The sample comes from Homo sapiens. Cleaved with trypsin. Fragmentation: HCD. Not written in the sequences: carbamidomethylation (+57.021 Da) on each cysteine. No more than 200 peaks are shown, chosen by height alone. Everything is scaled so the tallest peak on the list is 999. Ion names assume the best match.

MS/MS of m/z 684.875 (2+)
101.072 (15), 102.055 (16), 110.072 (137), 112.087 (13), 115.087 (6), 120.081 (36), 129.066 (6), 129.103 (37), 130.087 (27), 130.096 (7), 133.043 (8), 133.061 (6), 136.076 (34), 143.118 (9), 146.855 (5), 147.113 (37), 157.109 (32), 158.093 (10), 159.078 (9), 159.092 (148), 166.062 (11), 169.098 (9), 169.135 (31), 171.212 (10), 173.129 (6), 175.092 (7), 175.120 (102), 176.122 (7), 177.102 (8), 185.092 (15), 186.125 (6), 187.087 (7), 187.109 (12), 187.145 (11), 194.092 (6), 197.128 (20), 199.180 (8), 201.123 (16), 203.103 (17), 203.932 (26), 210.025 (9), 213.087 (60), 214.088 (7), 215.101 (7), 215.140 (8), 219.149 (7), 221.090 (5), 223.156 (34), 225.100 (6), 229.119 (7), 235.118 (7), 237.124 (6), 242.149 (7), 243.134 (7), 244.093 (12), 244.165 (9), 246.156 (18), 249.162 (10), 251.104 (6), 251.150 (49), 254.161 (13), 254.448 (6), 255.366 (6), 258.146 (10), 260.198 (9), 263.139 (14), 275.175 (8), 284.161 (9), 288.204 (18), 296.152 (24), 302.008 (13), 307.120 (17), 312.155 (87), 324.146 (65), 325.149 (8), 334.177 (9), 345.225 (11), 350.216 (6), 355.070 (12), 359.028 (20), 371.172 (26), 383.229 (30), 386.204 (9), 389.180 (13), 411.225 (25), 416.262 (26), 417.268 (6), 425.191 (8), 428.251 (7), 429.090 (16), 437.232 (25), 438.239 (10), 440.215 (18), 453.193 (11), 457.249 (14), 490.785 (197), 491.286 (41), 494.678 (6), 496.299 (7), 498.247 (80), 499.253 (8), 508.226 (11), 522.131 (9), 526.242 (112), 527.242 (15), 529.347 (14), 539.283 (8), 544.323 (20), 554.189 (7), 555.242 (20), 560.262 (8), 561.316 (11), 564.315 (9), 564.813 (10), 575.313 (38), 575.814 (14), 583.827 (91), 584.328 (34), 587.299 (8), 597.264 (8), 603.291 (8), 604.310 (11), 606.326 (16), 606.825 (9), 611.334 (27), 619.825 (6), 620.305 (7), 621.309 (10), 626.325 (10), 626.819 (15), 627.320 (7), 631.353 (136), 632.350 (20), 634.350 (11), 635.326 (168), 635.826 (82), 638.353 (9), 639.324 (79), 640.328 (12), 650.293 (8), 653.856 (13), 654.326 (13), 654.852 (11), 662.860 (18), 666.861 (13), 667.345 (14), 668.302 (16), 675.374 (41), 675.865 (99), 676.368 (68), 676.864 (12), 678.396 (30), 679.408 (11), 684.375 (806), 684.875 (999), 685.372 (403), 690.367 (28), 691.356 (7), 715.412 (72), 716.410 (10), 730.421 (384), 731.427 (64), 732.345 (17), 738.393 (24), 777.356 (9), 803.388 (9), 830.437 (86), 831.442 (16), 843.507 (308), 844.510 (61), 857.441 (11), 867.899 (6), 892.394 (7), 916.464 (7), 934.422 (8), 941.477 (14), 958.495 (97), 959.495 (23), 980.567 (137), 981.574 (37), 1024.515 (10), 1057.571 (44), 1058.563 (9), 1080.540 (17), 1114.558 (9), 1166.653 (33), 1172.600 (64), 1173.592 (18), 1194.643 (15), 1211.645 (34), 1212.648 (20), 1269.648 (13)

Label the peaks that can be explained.
175.120 y1 +R; 246.156 y2 +A; 345.225 y3 +V; 416.262 y4 +A; 544.323 y5 +Q; 631.353 y6 +S; 730.421 y7 +V; 843.507 y8 +I; 980.567 y9 +H; 490.785 y9^2; 1166.653 y10 +W; 583.827 y10^2; 634.350 y11^2 +T; 203.103 b2 +TT; 389.180 b3 +W; 526.242 b4 +H; 639.324 b5 +I; 738.393 b6 +V; 1024.515 b9 +SQA; 157.109 y1-H2O; 158.093 y1-NH3; 575.313 y10-NH3^2; 185.092 b2-H2O; 371.172 b3-H2O; 508.226 b4-H2O; 621.309 b5-H2O; 498.247 a4; 611.334 a5; 675.865 precursor-H2O^2; 684.875 precursor^2; 169.098 VS-H2O internal; 187.109 VS internal; 223.156 HI-CO internal; 242.149 AVA internal; 251.150 HI internal; 296.152 WH-CO internal; 324.146 WH internal; 386.204 VSQA internal; 425.191 TWH internal; 428.251 IVSQ internal; 437.232 WHI internal; 101.072 immonium Q; 110.072 immonium H; 112.087 immonium R-NH3; 159.092 immonium W; 176.122 y1+i; 325.149 WH internal+i; 417.268 y4+i; 438.239 WHI internal+i; 491.286 y9^2+i; 499.253 a4+i; 527.242 b4+i; 575.814 y10-NH3^2+i; 584.328 y10^2+i; 640.328 b5+i; 676.368 precursor-H2O^2+i; 676.864 precursor-H2O^2+2i; 685.372 precursor^2+i; 731.427 y7+i; 844.510 y8+i; 981.574 y9+i

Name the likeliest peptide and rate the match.
TTWHIVSQAVAR, 99%

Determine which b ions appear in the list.
b2, b3, b4, b5, b6 and b9.

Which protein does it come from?
Titin (TTN, Q8WZ42), residues 26459 to 26470.

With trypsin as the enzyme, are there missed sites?
No site was missed.